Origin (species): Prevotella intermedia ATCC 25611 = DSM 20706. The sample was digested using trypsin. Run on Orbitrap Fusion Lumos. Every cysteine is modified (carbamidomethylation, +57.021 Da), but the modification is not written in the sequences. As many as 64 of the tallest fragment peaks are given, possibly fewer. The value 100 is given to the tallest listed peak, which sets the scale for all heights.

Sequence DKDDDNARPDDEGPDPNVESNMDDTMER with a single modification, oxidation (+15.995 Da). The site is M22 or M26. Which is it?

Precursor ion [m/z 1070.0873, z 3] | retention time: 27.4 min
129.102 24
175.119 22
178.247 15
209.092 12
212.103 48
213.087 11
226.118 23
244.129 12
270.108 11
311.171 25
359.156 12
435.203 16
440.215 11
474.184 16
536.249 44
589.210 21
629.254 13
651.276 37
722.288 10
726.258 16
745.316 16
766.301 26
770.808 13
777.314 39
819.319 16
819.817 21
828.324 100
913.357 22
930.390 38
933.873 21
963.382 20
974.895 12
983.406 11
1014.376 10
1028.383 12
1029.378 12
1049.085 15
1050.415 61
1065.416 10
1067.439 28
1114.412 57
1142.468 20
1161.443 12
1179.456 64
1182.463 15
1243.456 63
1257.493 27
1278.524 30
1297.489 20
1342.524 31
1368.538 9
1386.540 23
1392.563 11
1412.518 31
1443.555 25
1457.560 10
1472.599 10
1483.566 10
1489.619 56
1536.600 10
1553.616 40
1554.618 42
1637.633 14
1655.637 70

Compatible with y4+ at 536.249, y5+ at 651.276 and y6+ at 766.301: M22. Not compatible: M26. M22 carries the modification: DKDDDNARPDDEGPDPNVESNM[Oxidation]DDTMER.

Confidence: firm
Marked peaks:
- b15++, 828.32
- b15+, 1655.64
- y10-CH4SO+, 1179.46
- y10+, 1243.46
- y9-CH4SO+, 1050.42
- y9+, 1114.41
- y13-CH4SO+, 1489.62
- int PN, 212.10
- y4+, 536.25
- y13+ iso1, 1554.62
- y13+, 1553.62
- y13++, 777.31
- b8+, 930.39
- y5+, 651.28
- y11+, 1342.52
- y11-CH4SO+, 1278.52
- b11+, 1257.49
- y6+, 766.30
- int PNV, 311.17
- b13+, 1443.56
- b12+, 1386.54
- b2-H2O+, 226.12
- b8-NH3+, 913.36
- y1+, 175.12
- b17++, 933.87
- b5+, 589.21
- b15-NH3++, 819.82
- y8-CH4SO+, 963.38
- b10+, 1142.47
- y13-CH4SO++, 745.32
- y3+, 435.20
- b15-H2O++, 819.32
- b4+, 474.18
- b15-H2O+, 1637.63
- b11++, 629.25
- b14++, 770.81
- b18-NH3++, 974.90
- b3+, 359.16
- b2+, 244.13
- b18++, 983.41
- int PNVE, 440.22
- int PD, 213.09
- y12-CH4SO+, 1392.56
- int GPD, 270.11
- y13-NH3+, 1536.60
- b13++, 722.29
- b12-H2O+, 1368.54